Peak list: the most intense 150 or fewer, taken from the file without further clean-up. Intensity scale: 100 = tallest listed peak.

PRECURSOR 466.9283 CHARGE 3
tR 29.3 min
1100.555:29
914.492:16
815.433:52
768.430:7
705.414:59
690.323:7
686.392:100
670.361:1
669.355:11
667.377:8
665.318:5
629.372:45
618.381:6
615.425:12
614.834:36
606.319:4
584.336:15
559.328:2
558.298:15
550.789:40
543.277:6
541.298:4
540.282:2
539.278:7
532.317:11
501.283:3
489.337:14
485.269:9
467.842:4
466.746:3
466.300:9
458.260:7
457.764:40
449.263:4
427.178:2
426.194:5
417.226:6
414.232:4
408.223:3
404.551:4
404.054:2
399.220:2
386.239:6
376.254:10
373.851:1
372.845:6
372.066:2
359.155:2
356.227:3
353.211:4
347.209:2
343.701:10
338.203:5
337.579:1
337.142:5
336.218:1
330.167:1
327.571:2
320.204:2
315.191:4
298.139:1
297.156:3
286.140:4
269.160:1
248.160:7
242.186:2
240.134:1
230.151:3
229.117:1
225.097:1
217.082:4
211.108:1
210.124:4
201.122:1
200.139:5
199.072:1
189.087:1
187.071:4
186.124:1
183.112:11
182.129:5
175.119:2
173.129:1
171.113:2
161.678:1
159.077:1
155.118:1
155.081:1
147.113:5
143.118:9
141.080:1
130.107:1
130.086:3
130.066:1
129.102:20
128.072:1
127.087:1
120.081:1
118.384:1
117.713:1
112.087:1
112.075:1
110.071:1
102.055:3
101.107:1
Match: AVKGEVEGPGRATK 0.99
Modifications: none
Formula: C59H103N19O20
Monoisotopic mass: 1397.7627 Da
Matched intensity: 63%
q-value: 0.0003
Protein match: Periaxin (Prx, O55103)
Protein's organism: Mus musculus
Observed mass: 1397.763 Da
Residues the ladder does not order: A1-V2, G10-A12
Assignments:
| m/z | ion |
|---|---|
| 686.39 | y7 |
| 815.43 | y8 |
| 629.37 | y6 |
| 550.79 | y11++ |
| 457.76 | y9++ |
| 614.83 | y12++ |
| 1100.56 | y11 |
| 129.10 | y1-H2O |
| 914.49 | y9 |
| 584.34 | b6 |
| 669.36 | y7-NH3 |
| 532.32 | y5 |
| 343.70 | y7++ |
| 485.27 | b5 |
| 143.12 | a2 |
| 248.16 | y2 |
| 147.11 | y1 |
| 286.14 | int. GEV |
| 315.19 | y6++ |
| 606.32 | y12-NH3++ |
| 414.23 | int. VKGE |
| 187.07 | int. GE |
| 230.15 | y2-H2O |
| 408.22 | y8++ |
| 130.09 | y1-NH3 |
| 356.23 | b4 |
| 102.06 | Imm-E |
| 399.22 | y8-H2O++ |
| 171.11 | b2 |
| 229.12 | int. EV |
| 670.36 | y7-NH3 isotope |
| 211.11 | int. EV-H2O |
| 155.08 | int. GP |
| 201.12 | int. EV-CO |
| 112.09 | Imm-R-NH3 |
| 186.12 | int. KG |
| 159.08 | int. GE-CO |
| 127.09 | int. GP-CO |
| 101.11 | Imm-K |
| 130.11 | y1-H2O isotope |

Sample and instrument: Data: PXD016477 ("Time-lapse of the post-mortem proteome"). Sample organism: Mus musculus. Dentaries cleaned, crushed, HCl-demineralised; pellet resuspended in ammonium bicarbonate/DTT/urea, trypsin digested; nano-LC C18 120 min gradient on Q Exactive, DDA top-10, label-free spectral counting. The protease here was trypsin. The instrument in this experiment was Q Exactive.